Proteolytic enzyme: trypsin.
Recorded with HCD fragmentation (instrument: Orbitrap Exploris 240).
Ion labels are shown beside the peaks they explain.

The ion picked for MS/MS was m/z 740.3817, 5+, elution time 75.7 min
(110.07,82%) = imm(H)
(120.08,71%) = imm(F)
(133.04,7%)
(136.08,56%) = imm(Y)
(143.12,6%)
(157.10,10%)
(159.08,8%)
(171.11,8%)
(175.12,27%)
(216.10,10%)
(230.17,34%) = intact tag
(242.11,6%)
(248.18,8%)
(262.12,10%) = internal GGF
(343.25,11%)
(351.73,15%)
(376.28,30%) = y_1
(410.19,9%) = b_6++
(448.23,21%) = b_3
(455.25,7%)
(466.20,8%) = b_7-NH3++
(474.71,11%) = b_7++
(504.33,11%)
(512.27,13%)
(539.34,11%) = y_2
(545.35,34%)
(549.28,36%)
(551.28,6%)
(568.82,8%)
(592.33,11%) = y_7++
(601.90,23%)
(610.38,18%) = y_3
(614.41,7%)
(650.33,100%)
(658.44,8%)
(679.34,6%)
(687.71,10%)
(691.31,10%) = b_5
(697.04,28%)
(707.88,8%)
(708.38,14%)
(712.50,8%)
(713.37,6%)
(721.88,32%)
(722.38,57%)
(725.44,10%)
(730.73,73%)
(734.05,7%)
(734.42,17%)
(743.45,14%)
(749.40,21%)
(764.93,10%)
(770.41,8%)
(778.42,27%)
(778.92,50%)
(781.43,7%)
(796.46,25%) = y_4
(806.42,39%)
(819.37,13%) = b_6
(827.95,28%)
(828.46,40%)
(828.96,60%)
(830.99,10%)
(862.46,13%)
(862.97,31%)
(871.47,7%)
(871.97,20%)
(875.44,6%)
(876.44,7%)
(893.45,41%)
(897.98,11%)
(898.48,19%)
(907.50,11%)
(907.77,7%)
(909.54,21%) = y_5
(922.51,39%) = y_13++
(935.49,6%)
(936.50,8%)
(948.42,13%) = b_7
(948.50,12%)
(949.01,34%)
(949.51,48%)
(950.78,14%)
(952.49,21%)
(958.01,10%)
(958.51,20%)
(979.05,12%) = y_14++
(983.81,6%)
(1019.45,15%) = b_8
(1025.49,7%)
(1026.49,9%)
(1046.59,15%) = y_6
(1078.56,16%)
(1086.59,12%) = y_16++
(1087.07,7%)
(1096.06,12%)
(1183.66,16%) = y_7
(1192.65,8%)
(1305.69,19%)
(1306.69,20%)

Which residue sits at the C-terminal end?
Lysine (K).

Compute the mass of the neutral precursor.
By the relation M = (m/z − 1.00728) × 5, M is 3696.872 Da.

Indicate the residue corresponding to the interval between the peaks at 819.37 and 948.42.
Gap 129.05: glutamate (E), residue mass 129.04.

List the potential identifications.
YRQENQEAVGGFFSQIGELYVVHHLWAYK[+229.1629] - high, 99%

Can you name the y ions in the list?
y1, y2, y3, y4, y5, y6, y7, y13, y14 and y16.

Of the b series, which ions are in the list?
b3, b5, b6, b7 and b8.